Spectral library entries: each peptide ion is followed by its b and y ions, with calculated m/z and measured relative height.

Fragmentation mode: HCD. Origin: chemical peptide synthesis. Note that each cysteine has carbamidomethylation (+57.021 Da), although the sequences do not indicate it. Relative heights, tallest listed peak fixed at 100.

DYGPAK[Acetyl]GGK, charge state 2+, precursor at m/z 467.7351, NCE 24
• 204.13=1 "y2+"
• 261.16=7 "y3+"
• 279.10=25 "b2+"
• 300.18=16 "y6++"
• 328.69=26 "y7++"
• 336.12=9 "b3+"
• 410.22=5 "y8++"
• 431.26=5 "y4+"
• 502.30=5 "y5+"
• 599.35=29 "y6+"
• 656.37=100 "y7+"
• 674.31=2 "b6+"

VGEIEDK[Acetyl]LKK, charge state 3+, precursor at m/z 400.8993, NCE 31
• 147.11=24 "y1+"
• 157.10=16 "b2+"
• 275.21=22 "y2+"
• 279.70=6 "y4++"
• 286.14=19 "b3+"
• 337.22=4 "y5++"
• 388.29=14 "y3+"
• 399.22=10 "b4+"
• 401.74=7 "y6++"
• 458.28=51 "y7++"
• 522.80=5 "y8++"
• 528.27=16 "b5+"
• 551.31=43 "y9++"
• 558.40=26 "y4+"
• 673.42=52 "y5+"
• 802.47=100 "y6+"
• 915.55=45 "y7+"

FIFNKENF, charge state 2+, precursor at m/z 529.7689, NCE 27
• 166.09=14 "y1+"
• 261.16=29 "b2+"
• 280.13=2 "y2+"
• 390.21=5 "b6++"
• 399.69=3 "y6++"
• 408.23=1 "b3+"
• 456.23=2 "y7++"
• 537.27=8 "y4+"
• 650.37=1 "b5+"
• 651.31=15 "y5+"
• 779.41=6 "b6+"
• 798.38=100 "y6+"
• 893.45=6 "b7+"
• 911.46=7 "y7+"

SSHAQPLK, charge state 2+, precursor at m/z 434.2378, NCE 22
• 147.11=21 "y1+"
• 175.07=2 "b2+"
• 304.64=9 "b6++"
• 312.13=11 "b3+"
• 347.21=100 "y6++"
• 357.25=19 "y3+"
• 361.19=2 "b7++"
• 383.17=7 "b4+"
• 390.72=13 "y7++"
• 485.31=3 "y4+"
• 511.23=18 "b5+"
• 556.35=23 "y5+"
• 693.40=11 "y6+"
• 721.36=20 "b7+"

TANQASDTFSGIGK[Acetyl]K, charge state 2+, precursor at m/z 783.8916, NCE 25
• 147.11=8 "y1+"
• 173.09=9 "b2+"
• 287.14=8 "b3+"
• 317.22=5 "y2+"
• 374.24=37 "y3+"
• 415.19=21 "b4+"
• 486.23=23 "b5+"
• 487.32=4 "y4+"
• 544.35=14 "y5+"
• 573.26=4 "b6+"
• 631.38=23 "y6+"
• 640.83=6 "y12++"
• 688.29=5 "b7+"
• 697.85=36 "y13++"
• 733.37=3 "y14++"
• 778.45=18 "y7+"
• 789.34=4 "b8+"
• 879.49=21 "y8+"
• 936.41=3 "b9+"
• 994.52=27 "y9+"
• 1023.44=2 "b10+"
• 1081.55=100 "y10+"
• 1152.59=70 "y11+"
• 1193.54=5 "b12+"
• 1280.65=14 "y12+"
• 1394.69=6 "y13+"
• 1420.67=3 "b14+"

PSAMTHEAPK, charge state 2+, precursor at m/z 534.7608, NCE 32
• 147.11=14 "y1+"
• 185.09=43 "b2+"
• 244.17=81 "y2+"
• 256.13=36 "b3+"
• 291.16=1 "y5++"
• 313.14=3 "b6++"
• 315.20=26 "y3+"
• 341.68=3 "y6++"
• 377.66=12 "b7++"
• 387.17=8 "b4+"
• 407.20=8 "y7++"
• 413.18=16 "b8++"
• 442.72=16 "y8++"
• 444.25=15 "y4+"
• 461.71=3 "b9++"
• 486.23=37 "y9++"
• 488.22=3 "b5+"
• 581.30=24 "y5+"
• 625.28=9 "b6+"
• 682.35=45 "y6+"
• 754.32=21 "b7+"
• 813.39=36 "y7+"
• 825.36=34 "b8+"
• 884.43=64 "y8+"
• 922.41=1 "b9+"
• 971.46=100 "y9+"

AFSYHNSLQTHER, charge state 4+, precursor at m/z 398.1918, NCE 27
• 175.12=17 "y1+"
• 219.11=17 "b2+"
• 221.11=13 "y3++"
• 224.11=6 "y5+++"
• 271.64=15 "y4++"
• 304.16=19 "y2+"
• 335.67=4 "y5++"
• 374.52=100 "y9+++"
• 392.21=7 "y6++"
• 428.87=28 "y10+++"
• 429.54=1 "b11+++"
• 435.73=12 "y7++"
• 441.22=44 "y3+"
• 457.88=97 "y11+++"
• 492.75=31 "y8++"
• 506.91=33 "y12+++"
• 542.27=77 "y4+"
• 561.28=81 "y9++"
• 642.81=12 "y10++"
• 670.33=46 "y5+"
• 686.32=17 "y11++"
• 783.41=8 "y6+"
• 870.44=13 "y7+"
• 984.49=17 "y8+"

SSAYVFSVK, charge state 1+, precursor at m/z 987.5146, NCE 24
• 333.21=60 "y3+"
• 409.17=32 "b4+"
• 480.28=100 "y4+"
• 508.24=48 "b5+"
• 579.35=34 "y5+"
• 655.31=43 "b6+"
• 742.34=47 "b7+"
• 813.45=15 "y7+"
• 841.41=37 "b8+"

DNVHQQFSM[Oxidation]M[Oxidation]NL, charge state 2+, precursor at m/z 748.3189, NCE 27
• 132.10=2 "y1+"
• 230.08=19 "b2+"
• 246.14=28 "y2+"
• 329.15=4 "b3+"
• 393.18=39 "y3+"
• 435.20=2 "b7++"
• 466.20=25 "b4+"
• 478.71=5 "b8++"
• 540.22=17 "y4+"
• 552.23=23 "b9++"
• 594.26=33 "b5+"
• 625.75=24 "b10++"
• 627.25=19 "y5+"
• 682.77=26 "b11++"
• 690.81=4 "y11++"
• 722.32=73 "b6+"
• 774.32=8 "y6+"
• 869.39=100 "b7+"
• 956.42=29 "b8+"
• 1103.46=35 "b9+"
• 1167.49=2 "y9+"
• 1250.49=11 "b10+"

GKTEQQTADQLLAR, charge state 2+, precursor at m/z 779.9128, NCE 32
• 175.12=27 "y1+"
• 186.12=60 "b2+"
• 246.16=27 "y2+"
• 287.17=20 "b3+"
• 359.24=23 "y3+"
• 387.19=5 "b7++"
• 416.21=18 "b4+"
• 544.27=11 "b5+"
• 572.31=3 "y10++"
• 600.38=64 "y5+"
• 672.33=10 "b6+"
• 687.35=2 "y12++"
• 715.41=33 "y6+"
• 751.40=9 "y13++"
• 773.38=5 "b7+"
• 786.45=49 "y7+"
• 844.42=5 "b8+"
• 887.49=100 "y8+"
• 959.44=13 "b9+"
• 1015.55=80 "y9+"
• 1143.61=66 "y10+"
• 1200.59=5 "b11+"
• 1272.65=44 "y11+"
• 1313.67=4 "b12+"
• 1373.70=59 "y12+"
• 1384.71=4 "b13+"

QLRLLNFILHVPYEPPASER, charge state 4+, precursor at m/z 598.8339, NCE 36
• 175.12=16 "y1+"
• 242.15=1 "b2+"
• 280.15=24 "y5++"
• 304.16=1 "y2+"
• 328.67=51 "y6++"
• 369.73=1 "b6++"
• 391.19=9 "y3+"
• 398.25=2 "b3+"
• 416.92=2 "b10+++"
• 443.27=9 "b7++"
• 462.23=23 "y4+"
• 499.81=6 "b8++"
• 511.34=1 "b4+"
• 556.35=3 "b9++"
• 559.28=100 "y5+"
• 624.42=3 "b5+"
• 624.88=39 "b10++"
• 656.34=50 "y6+"
• 674.42=21 "b11++"
• 722.94=2 "b12++"
• 738.46=7 "b6+"
• 785.38=3 "y7+"
• 804.47=4 "b13++"
• 869.00=2 "b14++"
• 885.53=9 "b7+"
• 998.61=14 "b8+"
• 1045.49=6 "y9+"
• 1111.70=39 "b9+"
• 1248.76=4 "b10+"
• 1347.83=6 "b11+"

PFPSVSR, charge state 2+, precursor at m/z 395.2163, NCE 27
• 175.12=2 "y1+"
• 245.13=13 "b2+"
• 273.16=17 "y5++"
• 346.69=2 "y6++"
• 361.22=2 "y3+"
• 448.25=7 "y4+"
• 528.28=3 "b5+"
• 545.30=100 "y5+"
• 692.37=7 "y6+"

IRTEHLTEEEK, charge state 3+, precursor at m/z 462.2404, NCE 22
• 147.11=12 "y1+"
• 276.16=44 "y2+"
• 318.15=1 "y5++"
• 319.17=67 "b5++"
• 374.69=15 "y6++"
• 375.72=43 "b6++"
• 405.20=4 "y3+"
• 426.24=16 "b7++"
• 443.22=10 "y7++"
• 490.76=18 "b8++"
• 500.28=10 "b4+"
• 534.24=10 "y4+"
• 555.28=100 "b9++"
• 558.26=2 "y9++"
• 619.80=35 "b10++"
• 635.29=49 "y5+"
• 637.34=34 "b5+"
• 748.37=20 "y6+"
• 750.43=3 "b6+"

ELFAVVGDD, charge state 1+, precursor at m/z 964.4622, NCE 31
• 243.13=38 "b2+"
• 249.07=7 "y2+"
• 306.09=13 "y3+"
• 390.20=64 "b3+"
• 405.16=23 "y4+"
• 461.24=100 "b4+"
• 504.23=10 "y5+"
• 560.31=55 "b5+"
• 659.38=8 "b6+"